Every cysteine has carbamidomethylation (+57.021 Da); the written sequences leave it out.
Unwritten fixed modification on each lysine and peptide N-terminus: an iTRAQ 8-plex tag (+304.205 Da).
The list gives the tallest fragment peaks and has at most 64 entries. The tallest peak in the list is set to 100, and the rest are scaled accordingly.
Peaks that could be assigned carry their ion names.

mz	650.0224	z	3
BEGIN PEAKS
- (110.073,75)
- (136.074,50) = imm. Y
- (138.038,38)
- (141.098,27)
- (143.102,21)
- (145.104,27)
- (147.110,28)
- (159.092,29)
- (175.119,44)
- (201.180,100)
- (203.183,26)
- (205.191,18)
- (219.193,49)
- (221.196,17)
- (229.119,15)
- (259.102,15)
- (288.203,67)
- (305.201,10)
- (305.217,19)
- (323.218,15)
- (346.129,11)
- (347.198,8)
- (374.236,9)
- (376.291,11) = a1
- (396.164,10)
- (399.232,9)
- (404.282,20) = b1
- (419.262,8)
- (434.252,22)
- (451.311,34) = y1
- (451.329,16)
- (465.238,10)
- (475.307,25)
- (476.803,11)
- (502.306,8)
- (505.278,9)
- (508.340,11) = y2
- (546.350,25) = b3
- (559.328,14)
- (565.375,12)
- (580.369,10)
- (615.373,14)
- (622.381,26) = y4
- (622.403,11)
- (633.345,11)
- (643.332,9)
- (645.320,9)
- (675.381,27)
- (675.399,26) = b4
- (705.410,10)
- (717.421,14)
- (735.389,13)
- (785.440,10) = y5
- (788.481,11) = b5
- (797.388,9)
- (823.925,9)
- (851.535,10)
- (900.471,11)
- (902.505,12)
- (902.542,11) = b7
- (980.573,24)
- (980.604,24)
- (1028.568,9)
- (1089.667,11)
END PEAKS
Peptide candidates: {"VAAEIGGFGGYGGGK": "99%"}
Calculated monoisotopic mass: 1947.0675 Da
Precursor error: -11.4 ppm
Explained intensity: 18%
Neutral mass: 1947.045 Da
Order not fixed by the main ion series: F8-G10

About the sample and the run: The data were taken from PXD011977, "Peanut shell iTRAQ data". Species of origin: Arachis hypogaea. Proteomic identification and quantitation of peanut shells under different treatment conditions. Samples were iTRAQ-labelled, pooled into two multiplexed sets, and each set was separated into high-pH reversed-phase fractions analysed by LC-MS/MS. Conditions of this sample: run type: fraction series; material: shell; extract: high-pH reversed-phase peptide fraction; itraq channels: mixed treatment conditions. Cleavage enzyme: trypsin. The measurements were made on TripleTOF 5600.